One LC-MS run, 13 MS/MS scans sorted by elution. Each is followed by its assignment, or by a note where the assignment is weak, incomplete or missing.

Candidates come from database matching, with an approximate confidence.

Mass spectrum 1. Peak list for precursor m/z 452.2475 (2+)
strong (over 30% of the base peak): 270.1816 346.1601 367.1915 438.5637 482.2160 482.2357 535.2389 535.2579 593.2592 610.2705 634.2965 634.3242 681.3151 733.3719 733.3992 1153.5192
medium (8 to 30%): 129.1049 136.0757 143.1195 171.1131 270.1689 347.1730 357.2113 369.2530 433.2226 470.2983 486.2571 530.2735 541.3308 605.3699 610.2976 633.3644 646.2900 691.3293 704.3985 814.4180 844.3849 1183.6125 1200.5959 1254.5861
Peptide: GIVVSTGDR - 45%
Measured neutral mass: 902.480 Da
Peak assignments: 143.1195: a2, 171.1131: b2, 270.1816: b3, 347.1730: y3, 367.1915: y7^2, 369.2530: b4, 535.2389: y5, 634.3242: y6, 733.3719: y7

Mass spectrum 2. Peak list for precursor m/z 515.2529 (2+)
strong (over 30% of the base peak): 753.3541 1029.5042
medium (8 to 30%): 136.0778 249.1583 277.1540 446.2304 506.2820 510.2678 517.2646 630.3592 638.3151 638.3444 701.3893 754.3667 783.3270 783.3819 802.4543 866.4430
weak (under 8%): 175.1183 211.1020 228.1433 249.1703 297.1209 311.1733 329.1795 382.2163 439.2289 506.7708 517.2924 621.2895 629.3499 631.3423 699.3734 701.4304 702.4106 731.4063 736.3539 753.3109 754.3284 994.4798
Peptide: YIDQATYR - 98%
PTMs: none
Theoretical neutral mass: 1028.4927 Da
Matched intensity: 53%
Source protein: transketolase (D915_003268, A0A2H1CJ52)
Organism: Fasciola hepatica
Measured neutral mass: 1028.491 Da
Peak assignments: 136.0778: imm Y, 175.1183: y1, 249.1583: a2, 277.1540: b2, 439.2289: y3, 510.2678: y4, 621.2895: y5-NH3, 638.3151: y5, 753.3541: y6, 866.4430: y7, 1029.5042: parent

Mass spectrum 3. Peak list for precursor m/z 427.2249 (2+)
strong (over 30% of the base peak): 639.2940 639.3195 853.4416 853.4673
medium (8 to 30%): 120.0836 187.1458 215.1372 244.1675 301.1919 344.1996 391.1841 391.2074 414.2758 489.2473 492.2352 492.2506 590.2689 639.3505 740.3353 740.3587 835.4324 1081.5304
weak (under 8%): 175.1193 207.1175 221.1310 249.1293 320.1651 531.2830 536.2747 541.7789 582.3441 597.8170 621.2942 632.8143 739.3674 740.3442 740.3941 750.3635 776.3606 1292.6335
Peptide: unidentified
Measured neutral mass: 852.435 Da

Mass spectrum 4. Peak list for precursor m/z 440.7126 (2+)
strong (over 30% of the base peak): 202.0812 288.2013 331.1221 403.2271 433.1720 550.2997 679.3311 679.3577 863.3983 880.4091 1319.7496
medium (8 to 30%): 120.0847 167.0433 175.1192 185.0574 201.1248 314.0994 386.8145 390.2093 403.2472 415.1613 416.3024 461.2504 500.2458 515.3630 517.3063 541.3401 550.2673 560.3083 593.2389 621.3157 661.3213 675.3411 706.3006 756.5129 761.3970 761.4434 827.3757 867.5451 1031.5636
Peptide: none found
Measured neutral mass: 879.411 Da

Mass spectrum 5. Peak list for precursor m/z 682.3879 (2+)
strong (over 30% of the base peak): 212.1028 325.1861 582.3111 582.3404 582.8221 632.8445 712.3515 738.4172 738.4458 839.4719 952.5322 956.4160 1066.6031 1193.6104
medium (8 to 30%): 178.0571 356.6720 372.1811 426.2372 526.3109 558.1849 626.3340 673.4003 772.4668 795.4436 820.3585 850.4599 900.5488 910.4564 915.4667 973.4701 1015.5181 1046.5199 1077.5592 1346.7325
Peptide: unassigned
Measured neutral mass: 1362.761 Da

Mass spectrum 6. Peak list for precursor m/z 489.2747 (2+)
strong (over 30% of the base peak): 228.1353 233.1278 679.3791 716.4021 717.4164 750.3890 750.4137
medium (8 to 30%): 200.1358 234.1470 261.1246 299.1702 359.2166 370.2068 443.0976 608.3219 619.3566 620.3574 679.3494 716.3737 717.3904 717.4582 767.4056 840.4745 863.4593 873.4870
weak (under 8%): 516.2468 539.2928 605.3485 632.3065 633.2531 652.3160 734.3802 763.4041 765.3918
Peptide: NLAATFNVK - 50%
Measured neutral mass: 976.535 Da
Peak assignments: 200.1358: a2, 228.1353: b2, 299.1702: b3, 370.2068: b4, 679.3791: y6, 750.4137: y7

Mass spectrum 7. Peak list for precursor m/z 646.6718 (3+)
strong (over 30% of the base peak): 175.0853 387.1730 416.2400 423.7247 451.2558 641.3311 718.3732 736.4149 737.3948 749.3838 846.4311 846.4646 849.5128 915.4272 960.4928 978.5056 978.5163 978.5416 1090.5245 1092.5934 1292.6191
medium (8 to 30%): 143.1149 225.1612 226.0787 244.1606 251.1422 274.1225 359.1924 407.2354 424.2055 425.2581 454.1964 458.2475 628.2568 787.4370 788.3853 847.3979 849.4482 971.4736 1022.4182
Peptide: LHVTPTSLENPPENYVK - 25%
Measured neutral mass: 1936.994 Da
Peak assignments: 416.2400: b8-H2O^2, 423.7247: y7^2, 749.3838: y6, 846.4311: y7, 960.4928: y8, 978.5163: b9

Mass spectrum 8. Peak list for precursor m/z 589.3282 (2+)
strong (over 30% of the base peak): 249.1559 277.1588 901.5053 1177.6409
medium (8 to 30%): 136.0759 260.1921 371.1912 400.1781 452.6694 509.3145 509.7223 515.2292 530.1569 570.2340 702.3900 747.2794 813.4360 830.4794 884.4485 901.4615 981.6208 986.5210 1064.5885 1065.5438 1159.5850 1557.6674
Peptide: LYAQELAEIK - 40%
Measured neutral mass: 1176.642 Da
Peak assignments: 136.0759: imm Y, 249.1559: a2, 260.1921: y2, 277.1588: b2, 371.1912: internal QEL, 702.3900: y6, 813.4360: y7-NH3, 901.5053: y8, 1177.6409: parent

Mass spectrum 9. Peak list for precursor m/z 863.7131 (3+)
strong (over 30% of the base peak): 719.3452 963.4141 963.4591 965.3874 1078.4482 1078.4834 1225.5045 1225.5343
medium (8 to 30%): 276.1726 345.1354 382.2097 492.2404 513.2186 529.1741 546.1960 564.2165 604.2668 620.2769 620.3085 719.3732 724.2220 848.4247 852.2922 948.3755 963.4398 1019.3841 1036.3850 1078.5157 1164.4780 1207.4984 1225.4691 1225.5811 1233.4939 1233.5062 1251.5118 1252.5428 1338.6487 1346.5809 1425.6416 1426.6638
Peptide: unassigned
Measured neutral mass: 2588.117 Da

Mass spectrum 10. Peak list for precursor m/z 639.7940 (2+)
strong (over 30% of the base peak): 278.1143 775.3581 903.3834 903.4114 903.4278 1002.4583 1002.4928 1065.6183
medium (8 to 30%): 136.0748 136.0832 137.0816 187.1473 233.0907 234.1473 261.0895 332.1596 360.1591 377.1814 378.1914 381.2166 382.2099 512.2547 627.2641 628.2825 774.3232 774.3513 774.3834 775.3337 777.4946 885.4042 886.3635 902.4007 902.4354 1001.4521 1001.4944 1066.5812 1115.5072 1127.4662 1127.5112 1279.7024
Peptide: unknown
Measured neutral mass: 1277.573 Da

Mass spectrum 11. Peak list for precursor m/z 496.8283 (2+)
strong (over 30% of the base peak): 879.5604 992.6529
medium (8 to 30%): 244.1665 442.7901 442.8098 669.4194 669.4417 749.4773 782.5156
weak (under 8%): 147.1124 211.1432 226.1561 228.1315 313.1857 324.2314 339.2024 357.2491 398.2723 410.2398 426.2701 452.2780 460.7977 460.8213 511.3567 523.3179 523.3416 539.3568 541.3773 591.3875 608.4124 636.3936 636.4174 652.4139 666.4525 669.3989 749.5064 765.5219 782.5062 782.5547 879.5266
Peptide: LPLQALIPK - 98%
PTMs: none
Theoretical neutral mass: 991.6430 Da
Matched intensity: 72%
Source protein: carbonic anhydrase (D915_006988, A0A4E0R1Y8)
Organism: Fasciola hepatica
Measured neutral mass: 991.642 Da
Peak assignments: 147.1124: y1, 211.1432: b2, 226.1561: y2-H2O, 244.1665: y2, 313.1857: internal LQA, 324.2314: b3, 339.2024: internal PLQ, 357.2491: y3, 410.2398: internal PLQA, 426.2701: internal LQAL, 452.2780: b4, 523.3179: b5, 541.3773: y5, 608.4124: a6, 636.4174: b6, 652.4139: y6-NH3, 669.4194: y6, 749.5064: b7, 782.5156: y7, 879.5604: y8, 992.6529: parent

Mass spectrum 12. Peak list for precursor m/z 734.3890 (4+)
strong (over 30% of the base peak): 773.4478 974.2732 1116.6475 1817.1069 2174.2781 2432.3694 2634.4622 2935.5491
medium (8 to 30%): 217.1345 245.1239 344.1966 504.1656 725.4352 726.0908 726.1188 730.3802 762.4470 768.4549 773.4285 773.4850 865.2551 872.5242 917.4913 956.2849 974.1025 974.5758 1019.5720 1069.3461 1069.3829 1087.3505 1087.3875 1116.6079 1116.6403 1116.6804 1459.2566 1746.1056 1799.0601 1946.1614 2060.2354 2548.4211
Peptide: not identified
Measured neutral mass: 2933.527 Da

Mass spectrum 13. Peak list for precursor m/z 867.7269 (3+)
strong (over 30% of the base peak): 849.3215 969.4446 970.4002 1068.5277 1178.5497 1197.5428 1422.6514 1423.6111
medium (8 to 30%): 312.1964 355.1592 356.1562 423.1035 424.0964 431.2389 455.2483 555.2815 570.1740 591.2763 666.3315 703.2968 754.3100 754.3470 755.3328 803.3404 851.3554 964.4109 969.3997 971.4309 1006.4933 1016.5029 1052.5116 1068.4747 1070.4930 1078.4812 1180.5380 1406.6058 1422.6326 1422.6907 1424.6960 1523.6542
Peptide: no confident match
Measured neutral mass: 2600.159 Da

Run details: Sample: Fasciola hepatica. Experimental condition: material: extracellular vesicles from excretory-secretory products; time: adult stage, 5 h culture; extract: gravity flow dialysis isolation. The peptides come from proteins digested with trypsin.